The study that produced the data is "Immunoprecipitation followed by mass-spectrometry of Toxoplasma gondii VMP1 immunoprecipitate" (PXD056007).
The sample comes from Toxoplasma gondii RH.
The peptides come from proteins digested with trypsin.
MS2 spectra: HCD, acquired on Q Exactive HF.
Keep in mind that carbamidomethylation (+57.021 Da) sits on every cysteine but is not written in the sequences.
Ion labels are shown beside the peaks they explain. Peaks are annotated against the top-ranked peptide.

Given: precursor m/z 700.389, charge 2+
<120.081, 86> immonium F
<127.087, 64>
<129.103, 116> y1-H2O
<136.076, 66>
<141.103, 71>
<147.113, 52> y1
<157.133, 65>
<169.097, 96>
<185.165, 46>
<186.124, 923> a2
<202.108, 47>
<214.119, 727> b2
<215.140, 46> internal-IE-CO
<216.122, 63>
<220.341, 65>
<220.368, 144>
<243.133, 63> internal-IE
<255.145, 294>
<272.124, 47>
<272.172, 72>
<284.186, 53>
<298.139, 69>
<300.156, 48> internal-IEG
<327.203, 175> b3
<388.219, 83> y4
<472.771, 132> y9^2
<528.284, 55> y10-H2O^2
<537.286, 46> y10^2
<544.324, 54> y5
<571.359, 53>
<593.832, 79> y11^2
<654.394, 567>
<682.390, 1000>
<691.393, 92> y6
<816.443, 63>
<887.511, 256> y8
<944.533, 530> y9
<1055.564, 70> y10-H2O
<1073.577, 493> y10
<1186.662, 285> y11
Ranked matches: {"NVIEGPVFRPGSK": "almost certain, 99%"}
Modifications: none; Formula: C63H102N18O18; Theoretical neutral mass: 1398.7619 Da; Matched intensity: 60%; Backbone bonds with an ion: 8 of 12; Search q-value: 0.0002; Source protein: Desmoglein-1 (DSG1, Q02413); Location: 378-390; Organism: Homo sapiens; Observed mass: 1398.763 Da; Stretches of unproven order: N1-V2, P6-V7, P10-S12